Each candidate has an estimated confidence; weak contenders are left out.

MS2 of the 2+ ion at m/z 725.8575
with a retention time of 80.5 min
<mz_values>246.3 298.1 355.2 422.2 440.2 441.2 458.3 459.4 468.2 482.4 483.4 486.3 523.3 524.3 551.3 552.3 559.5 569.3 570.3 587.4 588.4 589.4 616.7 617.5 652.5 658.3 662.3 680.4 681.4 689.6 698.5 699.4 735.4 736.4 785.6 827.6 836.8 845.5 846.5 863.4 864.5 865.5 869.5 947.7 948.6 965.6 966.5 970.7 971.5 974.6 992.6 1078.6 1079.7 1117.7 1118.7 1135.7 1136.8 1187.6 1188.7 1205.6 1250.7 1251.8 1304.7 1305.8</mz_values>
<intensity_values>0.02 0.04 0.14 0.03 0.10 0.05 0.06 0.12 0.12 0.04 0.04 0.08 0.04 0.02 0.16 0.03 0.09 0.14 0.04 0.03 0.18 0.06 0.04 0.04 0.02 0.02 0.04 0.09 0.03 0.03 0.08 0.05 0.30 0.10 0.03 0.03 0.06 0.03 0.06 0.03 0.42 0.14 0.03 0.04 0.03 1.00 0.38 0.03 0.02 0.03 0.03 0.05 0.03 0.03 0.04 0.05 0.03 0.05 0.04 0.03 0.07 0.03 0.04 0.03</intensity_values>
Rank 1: EADGLTEFENVVK
Probability: 99%
PTMs: none
Molecular formula: C63H99N15O24
Precursor mass error: +1.2 ppm
Bonds covered: 9 of 12
Protein: Serine--tRNA ligase (serS, Q601S3)
Protein positions: 289-301
Taxon: Mesomycoplasma hyopneumoniae
Observed mass: 1449.700 Da
Residues the ladder does not order: E1-A2, N10-V11, V12-K13
Fragment ions: 965.6 (y8), 864.5 (y7), 966.5 (y8 13C), 735.4 (y6), 588.4 (y5), 355.2 (b4-18), 865.5 (y7 13C), 569.3 (b6-18), 459.4 (y4), 468.2 (b5-18), 736.4 (y6 13C), 559.5 (y10-18^2), 486.3 (b5), 1250.7 (y11), 458.3 (a5), 589.4 (y5 13C), 846.5 (y7-18), 1078.6 (y9), 1187.6 (b11-18), 1135.7 (y10), 298.1 (b3-18), 570.3 (b6-18 13C), 483.4 (y8^2), 1118.7 (y10-17), 1117.7 (y10-18), 974.6 (b9-18), 1079.7 (y9 13C), 587.4 (b6), 1136.8 (y10 13C), 863.4 (b8), 1251.8 (y11 13C), 1205.6 (b11), 845.5 (b8-18), 992.6 (b9), 246.3 (y2)

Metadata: Species in the dataset: Mesomycoplasma hyopneumoniae 232 and Mycoplasma feriruminatoris. Conditions of this sample: strain: 232; material: cells; medium: Hayflick medium without glucose with 0.5% sodium pyruvate; time: 48 h growth. Digestion: trypsin. These are CID spectra acquired on LTQ Orbitrap Velos. The fragment scans are low resolution (about ±0.5 m/z).